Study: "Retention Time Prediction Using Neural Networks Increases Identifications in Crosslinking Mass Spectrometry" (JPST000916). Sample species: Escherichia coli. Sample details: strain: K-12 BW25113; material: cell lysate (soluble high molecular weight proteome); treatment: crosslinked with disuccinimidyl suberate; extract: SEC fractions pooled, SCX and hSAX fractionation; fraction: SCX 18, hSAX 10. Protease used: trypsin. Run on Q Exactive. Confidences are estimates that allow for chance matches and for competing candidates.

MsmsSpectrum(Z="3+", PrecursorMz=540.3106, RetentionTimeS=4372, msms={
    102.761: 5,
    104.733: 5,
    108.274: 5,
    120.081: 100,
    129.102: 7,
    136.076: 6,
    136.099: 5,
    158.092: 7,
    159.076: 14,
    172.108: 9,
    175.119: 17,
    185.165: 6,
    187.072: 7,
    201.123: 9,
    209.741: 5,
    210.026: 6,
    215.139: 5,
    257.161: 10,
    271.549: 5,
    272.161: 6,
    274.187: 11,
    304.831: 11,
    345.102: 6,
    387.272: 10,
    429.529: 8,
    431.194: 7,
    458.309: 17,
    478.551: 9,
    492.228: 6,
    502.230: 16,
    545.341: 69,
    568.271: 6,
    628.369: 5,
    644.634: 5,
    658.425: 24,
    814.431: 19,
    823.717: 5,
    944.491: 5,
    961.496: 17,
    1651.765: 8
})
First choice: KIDATVADFLSALVR (very strong)
PTMs: none; Formula: C73H123N19O22; Theoretical neutral mass: 1617.9090 Da; Precursor error: +0.6 ppm; Explained intensity: 67%; Bonds covered: 8 of 14; Neutral mass: 1617.910 Da; Residues the ladder does not order: K1-V6, A7-D8
Explained peaks:
ion	m/z
immonium F	120.08
y1-NH3	158.09
SA internal	159.08
y1	175.12
DA internal	187.07
TV internal	201.12
y2-NH3	257.16
ATV internal	272.16
y2	274.19
y3	387.27
y4	458.31
y5	545.34
b6	628.37
y6	658.43
b8	814.43
b9	961.50